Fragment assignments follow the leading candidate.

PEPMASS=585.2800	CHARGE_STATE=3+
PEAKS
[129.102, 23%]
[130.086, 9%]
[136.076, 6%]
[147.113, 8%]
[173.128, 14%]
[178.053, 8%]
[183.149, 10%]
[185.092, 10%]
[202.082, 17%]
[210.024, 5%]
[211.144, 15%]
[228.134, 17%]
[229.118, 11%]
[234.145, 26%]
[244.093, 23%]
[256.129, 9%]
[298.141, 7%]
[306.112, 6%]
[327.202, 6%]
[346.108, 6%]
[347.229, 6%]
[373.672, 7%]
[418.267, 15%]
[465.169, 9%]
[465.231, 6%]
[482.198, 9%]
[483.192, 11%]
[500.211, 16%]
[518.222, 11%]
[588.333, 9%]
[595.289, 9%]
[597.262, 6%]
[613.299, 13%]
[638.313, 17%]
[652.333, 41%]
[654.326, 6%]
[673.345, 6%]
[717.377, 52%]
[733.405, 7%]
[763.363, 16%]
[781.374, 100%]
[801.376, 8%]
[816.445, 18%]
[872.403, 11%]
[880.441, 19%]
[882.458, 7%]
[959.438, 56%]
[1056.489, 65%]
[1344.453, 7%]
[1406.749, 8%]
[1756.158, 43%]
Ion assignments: 129.10 -> y1-H2O | 130.09 -> y1-NH3 | 147.11 -> y1 | 202.08 -> b2 | 234.15 -> y2 | 306.11 -> int. SM(+15.99)A | 347.23 -> y3 | 418.27 -> y4 | 500.21 -> b5-H2O | 518.22 -> b5 | 588.33 -> y6-CH4SO | 613.30 -> b6-H2O | 652.33 -> y6 | 717.38 -> y7-CH4SO | 763.36 -> y7-H2O | 781.37 -> y7 | 816.45 -> y8-CH4SO | 880.44 -> y8
Interpretation: SNNTTIDQVESM(+15.99)ALSK [99%]
Modifications: oxidation on M12
Elemental formula: C70H120N20O30S
Cleavages seen: 9 of 15
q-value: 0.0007
From protein: Polysaccharide export protein (Fjoh_0353, A5FN31)
Organism: Flavobacterium johnsoniae
Stretches of unproven order: S1-N2, N3-T5, I6-Q8, S11-M12

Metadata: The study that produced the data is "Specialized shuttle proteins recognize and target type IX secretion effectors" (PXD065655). The sample originates from Flavobacterium johnsoniae. Sample conditions: strain: CJ1827 (streptomycin-resistant derivative of ATCC 17061); material: cell lysate; medium: Casitone Yeast Extract (CYE); extract: anti-GFP co-immunoprecipitation after DSSO cross-linking. Protease: trypsin. Instrument: Q Exactive Plus. These are deconvoluted peaks, so an ion of higher charge, the precursor included, can appear at its 1+ m/z.